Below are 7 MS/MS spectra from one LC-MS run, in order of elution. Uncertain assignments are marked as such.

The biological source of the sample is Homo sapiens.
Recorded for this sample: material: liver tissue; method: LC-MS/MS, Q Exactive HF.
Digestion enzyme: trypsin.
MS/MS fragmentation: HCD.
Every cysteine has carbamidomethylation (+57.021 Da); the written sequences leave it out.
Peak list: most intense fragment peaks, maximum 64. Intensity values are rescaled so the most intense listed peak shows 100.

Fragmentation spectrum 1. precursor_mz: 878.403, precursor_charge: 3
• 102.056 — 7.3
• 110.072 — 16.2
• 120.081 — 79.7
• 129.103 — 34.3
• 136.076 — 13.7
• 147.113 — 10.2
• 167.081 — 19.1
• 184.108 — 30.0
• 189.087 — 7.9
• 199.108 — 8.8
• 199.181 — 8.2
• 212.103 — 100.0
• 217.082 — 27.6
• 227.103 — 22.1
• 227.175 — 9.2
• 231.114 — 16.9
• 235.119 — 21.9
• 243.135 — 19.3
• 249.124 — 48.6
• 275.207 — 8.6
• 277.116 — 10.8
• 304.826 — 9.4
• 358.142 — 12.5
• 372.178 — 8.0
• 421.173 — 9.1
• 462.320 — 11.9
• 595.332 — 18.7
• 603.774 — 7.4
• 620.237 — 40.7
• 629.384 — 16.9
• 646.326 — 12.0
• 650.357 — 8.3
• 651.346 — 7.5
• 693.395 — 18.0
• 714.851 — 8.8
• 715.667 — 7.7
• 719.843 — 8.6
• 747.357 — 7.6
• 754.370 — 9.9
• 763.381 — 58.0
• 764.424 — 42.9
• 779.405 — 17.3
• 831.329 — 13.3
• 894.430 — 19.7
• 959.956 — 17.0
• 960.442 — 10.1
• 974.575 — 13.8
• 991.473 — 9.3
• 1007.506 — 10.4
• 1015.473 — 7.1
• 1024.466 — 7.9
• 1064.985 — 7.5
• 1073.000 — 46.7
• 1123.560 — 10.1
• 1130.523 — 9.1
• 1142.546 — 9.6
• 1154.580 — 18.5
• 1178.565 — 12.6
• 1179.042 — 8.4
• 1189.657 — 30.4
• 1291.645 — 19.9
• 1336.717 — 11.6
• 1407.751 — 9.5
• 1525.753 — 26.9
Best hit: EFPNPEMFDPHHFLDEGGNFKK at M+1 80%; or EFPN[+0.9840]PEMFDPHHFLDEGGNFKK 10%
A deamidated peptide is hard to tell from a heavier isotope of the unmodified one.
Peak identities (best match): 212.103 [PN internal] | 120.081 [F immonium] | 763.381 [y13^2+] | 249.124 [a2] | 1073.000 [y18^2+] | 620.237 [PEMFD internal] | 129.103 [y1-H2O] | 184.108 [PN-CO internal] | 1525.753 [y13] | 227.103 [PE internal] | 235.119 [PH internal] | 1291.645 [y11] | 894.430 [y8] | 1154.580 [y10] | 779.405 [y7] | 959.956 [y16^2+] | 110.072 [H immonium] | 1178.565 [y20^2+] | 358.142 [PEM internal] | 646.326 [y11^2+] | 277.116 [b2] | 1007.506 [y9] | 147.113 [y1] | 754.370 [y13-H2O^2+] | 199.108 [PE-CO internal] | 714.851 [y12^2+] | 275.207 [y2] | 650.357 [y6] | 372.178 [PHH internal] | 1024.466 [y17^2+] | 747.357 [PHHFLD internal] | 102.056 [a1] | 1015.473 [y17-H2O^2+]

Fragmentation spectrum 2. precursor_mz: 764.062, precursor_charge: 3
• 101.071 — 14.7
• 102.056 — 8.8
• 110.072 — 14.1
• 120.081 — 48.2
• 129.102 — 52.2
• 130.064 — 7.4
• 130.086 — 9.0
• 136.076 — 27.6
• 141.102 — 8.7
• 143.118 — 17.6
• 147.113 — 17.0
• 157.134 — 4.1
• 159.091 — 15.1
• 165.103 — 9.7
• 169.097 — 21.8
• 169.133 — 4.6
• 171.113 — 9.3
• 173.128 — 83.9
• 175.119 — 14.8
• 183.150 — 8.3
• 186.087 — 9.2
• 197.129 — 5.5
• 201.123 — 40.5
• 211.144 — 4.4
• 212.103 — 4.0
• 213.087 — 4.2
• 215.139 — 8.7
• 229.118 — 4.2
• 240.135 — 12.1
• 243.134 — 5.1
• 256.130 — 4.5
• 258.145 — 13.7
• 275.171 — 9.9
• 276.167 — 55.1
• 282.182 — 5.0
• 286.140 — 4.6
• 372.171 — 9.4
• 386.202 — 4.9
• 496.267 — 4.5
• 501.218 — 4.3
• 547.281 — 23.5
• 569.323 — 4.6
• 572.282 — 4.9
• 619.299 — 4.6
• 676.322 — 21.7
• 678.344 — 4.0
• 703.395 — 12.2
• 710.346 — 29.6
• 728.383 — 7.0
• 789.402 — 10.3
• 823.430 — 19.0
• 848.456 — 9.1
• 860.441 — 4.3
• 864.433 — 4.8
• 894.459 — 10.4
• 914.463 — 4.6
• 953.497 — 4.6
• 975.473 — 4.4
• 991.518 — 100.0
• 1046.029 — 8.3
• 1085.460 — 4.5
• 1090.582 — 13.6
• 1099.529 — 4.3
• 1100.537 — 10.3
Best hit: SLGQWLQ[+0.9840]EEKVPAIYGVDTR 95%
Modifications: deamidation on Q7
Theoretical neutral mass: 2289.1641 Da
Peak identities: 991.518 [y9] | 173.128 [a2] | 276.167 [y2] | 201.123 [b2] | 710.346 [y6] | 136.076 [Y immonium] | 547.281 [y5] | 169.097 [PA internal] | 823.430 [y7] | 143.118 [LG-CO internal] | 159.091 [W immonium] | 175.119 [y1] | 101.071 [Q immonium] | 258.145 [b3] | 1090.582 [y10] | 240.135 [b3-H2O] | 894.459 [y8] | 171.113 [LG internal] | 186.087 [GQ internal] | 102.056 [E immonium] | 141.102 [PA-CO internal] | 215.139 [LQ[+0.9840]-CO internal] | 197.129 [VP internal] | 243.134 [LQ[+0.9840] internal] | 282.182 [PAI internal] | 386.202 [b4] | 572.282 [b5] | 169.133 [VP-CO internal] | 496.267 [y9^2+] | 501.218 [LQ[+0.9840]EE internal] | 678.344 [y17^3+]

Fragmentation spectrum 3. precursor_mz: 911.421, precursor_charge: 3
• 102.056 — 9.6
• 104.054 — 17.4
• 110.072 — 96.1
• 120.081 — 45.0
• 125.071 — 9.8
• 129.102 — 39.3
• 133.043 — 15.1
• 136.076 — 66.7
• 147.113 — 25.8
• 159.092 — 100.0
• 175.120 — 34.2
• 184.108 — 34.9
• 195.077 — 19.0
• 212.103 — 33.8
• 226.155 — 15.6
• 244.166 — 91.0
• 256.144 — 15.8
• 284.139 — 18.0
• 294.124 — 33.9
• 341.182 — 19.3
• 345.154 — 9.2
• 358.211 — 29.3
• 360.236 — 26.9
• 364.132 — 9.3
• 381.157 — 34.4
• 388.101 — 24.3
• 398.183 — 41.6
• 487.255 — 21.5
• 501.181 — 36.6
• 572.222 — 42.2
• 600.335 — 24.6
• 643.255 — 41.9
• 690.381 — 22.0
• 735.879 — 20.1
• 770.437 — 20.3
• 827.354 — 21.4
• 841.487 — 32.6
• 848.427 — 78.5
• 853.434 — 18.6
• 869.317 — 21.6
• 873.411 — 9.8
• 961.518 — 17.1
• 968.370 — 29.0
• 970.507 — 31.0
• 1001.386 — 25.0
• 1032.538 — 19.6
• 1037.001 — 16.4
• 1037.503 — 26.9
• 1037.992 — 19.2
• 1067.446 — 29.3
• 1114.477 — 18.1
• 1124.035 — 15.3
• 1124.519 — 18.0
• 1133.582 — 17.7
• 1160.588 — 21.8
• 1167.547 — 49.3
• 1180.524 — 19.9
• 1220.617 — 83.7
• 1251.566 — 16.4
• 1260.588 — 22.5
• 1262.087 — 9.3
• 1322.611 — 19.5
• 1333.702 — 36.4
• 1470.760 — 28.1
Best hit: [+43.0058]-NPWSMDENLMHISYEAGILENPK at M+1 90%
Modifications: carbamylation on the N-terminus
Theoretical neutral mass: 2730.2418 Da
Peak identities: 159.092 [W immonium] | 110.072 [H immonium] | 244.166 [y2] | 1220.617 [y11] | 136.076 [Y immonium] | 129.102 [y1-H2O] | 1333.702 [y12] | 184.108 [NP-CO internal] | 212.103 [NP internal] | 841.487 [y8] | 358.211 [y3] | 1470.760 [y13] | 1037.503 [y18^2+ M+1] | 147.113 [y1] | 600.335 [y5] | 487.255 [y4] | 770.437 [y7] | 735.879 [y13^2+] | 341.182 [y3-NH3] | 284.139 [PW internal] | 1133.582 [y10] | 104.054 [M immonium] | 1037.001 [y18^2+] | 256.144 [PW-CO internal] | 226.155 [y2-H2O] | 102.056 [E immonium]

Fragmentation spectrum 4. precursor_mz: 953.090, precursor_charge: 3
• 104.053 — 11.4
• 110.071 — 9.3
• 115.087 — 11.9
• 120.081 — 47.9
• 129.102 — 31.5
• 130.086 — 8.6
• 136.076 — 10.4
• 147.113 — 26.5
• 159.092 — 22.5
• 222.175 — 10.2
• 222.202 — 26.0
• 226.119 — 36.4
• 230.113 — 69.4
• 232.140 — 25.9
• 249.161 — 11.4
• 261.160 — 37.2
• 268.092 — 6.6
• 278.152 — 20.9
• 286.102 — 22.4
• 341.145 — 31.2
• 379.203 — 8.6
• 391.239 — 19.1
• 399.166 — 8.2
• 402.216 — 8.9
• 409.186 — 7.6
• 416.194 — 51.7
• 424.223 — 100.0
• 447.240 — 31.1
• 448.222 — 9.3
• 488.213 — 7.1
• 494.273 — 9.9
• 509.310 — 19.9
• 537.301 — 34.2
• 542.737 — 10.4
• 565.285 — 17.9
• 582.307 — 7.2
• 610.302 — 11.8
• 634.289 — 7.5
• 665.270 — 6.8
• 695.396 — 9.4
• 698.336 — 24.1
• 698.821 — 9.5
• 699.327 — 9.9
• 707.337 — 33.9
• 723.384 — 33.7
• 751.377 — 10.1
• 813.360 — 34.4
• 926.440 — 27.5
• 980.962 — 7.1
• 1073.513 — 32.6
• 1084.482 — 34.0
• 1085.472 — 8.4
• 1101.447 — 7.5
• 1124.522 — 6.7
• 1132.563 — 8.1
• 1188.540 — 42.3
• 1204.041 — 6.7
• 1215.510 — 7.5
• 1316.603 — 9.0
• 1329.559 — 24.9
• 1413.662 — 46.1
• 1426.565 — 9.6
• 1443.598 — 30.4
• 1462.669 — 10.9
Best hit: VKEHQESMDMNNPQDFIDCFLMK at M+1 90%
Modifications: only the fixed ones
Theoretical neutral mass: 2855.2387 Da
Peak identities: 120.081 [F immonium] | 1413.662 [y11] | 1188.540 [y9] | 261.160 [FI internal] | 226.119 [PQ internal] | 813.360 [y6] | 1084.482 [b9] | 707.337 [y11^2+] | 1073.513 [y8] | 129.102 [y1-H2O] | 341.145 [PQD internal] | 1443.598 [b12] | 926.440 [y7] | 147.113 [y1] | 1329.559 [b11] | 698.336 [y5] | 278.152 [y2] | 391.239 [y3] | 104.053 [M immonium] | 542.737 [b9^2+] | 751.377 [b6] | 494.273 [b4] | 699.327 [y11-NH3^2+ M+1] | 1426.565 [b12-NH3] | 698.821 [y11-NH3^2+] | 110.071 [H immonium] | 1316.603 [y10] | 130.086 [y1-NH3] | 1215.510 [b10] | 488.213 [PQDF internal] | 665.270 [b11^2+]

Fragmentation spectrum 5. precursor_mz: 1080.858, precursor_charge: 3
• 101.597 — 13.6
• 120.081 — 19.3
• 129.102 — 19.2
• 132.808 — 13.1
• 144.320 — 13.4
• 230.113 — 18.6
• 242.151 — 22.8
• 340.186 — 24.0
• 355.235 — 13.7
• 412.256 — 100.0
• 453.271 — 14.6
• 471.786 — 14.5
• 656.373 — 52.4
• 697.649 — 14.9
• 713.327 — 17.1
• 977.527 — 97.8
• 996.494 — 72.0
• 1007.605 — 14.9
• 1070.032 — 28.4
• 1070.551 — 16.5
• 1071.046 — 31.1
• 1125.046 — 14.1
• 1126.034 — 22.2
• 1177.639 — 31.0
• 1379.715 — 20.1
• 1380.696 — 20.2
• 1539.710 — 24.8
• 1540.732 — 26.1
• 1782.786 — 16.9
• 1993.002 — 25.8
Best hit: ASTDNEELLQFPLELCSDSLPSHPFPPAK at M+1 90%
Modifications: only the fixed ones
Theoretical neutral mass: 3238.5492 Da
Peak identities: 412.256 [y4] | 977.527 [y9] | 996.494 [y18^2+] | 656.373 [y6] | 1177.639 [y11] | 1070.032 [y19^2+] | 1539.710 [y14] | 340.186 [PLE internal] | 242.151 [LQ internal] | 1379.715 [y13] | 120.081 [F immonium] | 129.102 [y1-H2O] | 453.271 [PLEL internal] | 1125.046 [y20-H2O^2+] | 355.235 [LLQ internal]

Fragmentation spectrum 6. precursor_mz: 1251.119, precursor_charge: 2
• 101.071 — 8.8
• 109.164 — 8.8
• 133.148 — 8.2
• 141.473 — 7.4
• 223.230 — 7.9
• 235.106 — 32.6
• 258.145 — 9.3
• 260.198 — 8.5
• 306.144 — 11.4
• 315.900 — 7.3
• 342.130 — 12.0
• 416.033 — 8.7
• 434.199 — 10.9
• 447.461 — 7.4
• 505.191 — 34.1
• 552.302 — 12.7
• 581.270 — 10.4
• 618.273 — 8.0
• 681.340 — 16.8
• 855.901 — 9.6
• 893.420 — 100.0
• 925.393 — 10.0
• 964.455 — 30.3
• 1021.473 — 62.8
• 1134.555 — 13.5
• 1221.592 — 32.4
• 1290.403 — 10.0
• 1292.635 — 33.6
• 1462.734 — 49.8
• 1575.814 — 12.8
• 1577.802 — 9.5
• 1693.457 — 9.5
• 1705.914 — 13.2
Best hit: SFAQFSQEIGLASLGAPDEYIEK at M+1 90%
Modifications: none
Theoretical neutral mass: 2499.2169 Da
Peak identities: 893.420 [y7] | 1021.473 [y9] | 1462.734 [y14] | 505.191 [PDEY internal] | 1292.635 [y12] | 235.106 [b2] | 1221.592 [y11] | 964.455 [y8] | 681.340 [y5] | 1134.555 [y10] | 1575.814 [y15] | 552.302 [y4] | 342.130 [PDE internal] | 306.144 [b3] | 434.199 [b4] | 581.270 [b5] | 925.393 [b8] | 258.145 [y2-H2O] | 101.071 [Q immonium] | 618.273 [PDEYI internal]

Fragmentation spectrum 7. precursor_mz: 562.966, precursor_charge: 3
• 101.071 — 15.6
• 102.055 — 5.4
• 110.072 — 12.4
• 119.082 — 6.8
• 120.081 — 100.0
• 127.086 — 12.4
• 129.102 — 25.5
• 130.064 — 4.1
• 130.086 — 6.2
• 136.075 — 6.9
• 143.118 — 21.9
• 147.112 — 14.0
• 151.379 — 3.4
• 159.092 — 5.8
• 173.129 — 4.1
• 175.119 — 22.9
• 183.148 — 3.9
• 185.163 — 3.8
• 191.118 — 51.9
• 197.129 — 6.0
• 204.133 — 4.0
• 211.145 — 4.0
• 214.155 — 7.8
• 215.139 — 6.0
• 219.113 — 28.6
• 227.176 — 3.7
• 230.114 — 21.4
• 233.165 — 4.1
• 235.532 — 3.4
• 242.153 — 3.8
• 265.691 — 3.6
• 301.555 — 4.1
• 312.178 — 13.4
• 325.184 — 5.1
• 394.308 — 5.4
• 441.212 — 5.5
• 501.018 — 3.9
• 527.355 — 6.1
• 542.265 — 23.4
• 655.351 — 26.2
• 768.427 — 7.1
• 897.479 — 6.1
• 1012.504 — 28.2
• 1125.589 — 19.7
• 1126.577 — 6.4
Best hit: AFLTQLDELLTEHR at M+1 90%
Modifications: none
Theoretical neutral mass: 1684.8784 Da
Peak identities: 120.081 [F immonium] | 191.118 [a2] | 219.113 [b2] | 1012.504 [y8] | 655.351 [y5] | 542.265 [y4] | 175.119 [y1] | 230.114 [TQ internal] | 1125.589 [y9] | 101.071 [Q immonium] | 312.178 [y2] | 110.072 [H immonium] | 768.427 [y6] | 897.479 [y7] | 215.139 [LT internal] | 197.129 [LT-H2O internal] | 102.055 [E immonium] | 227.176 [LL internal]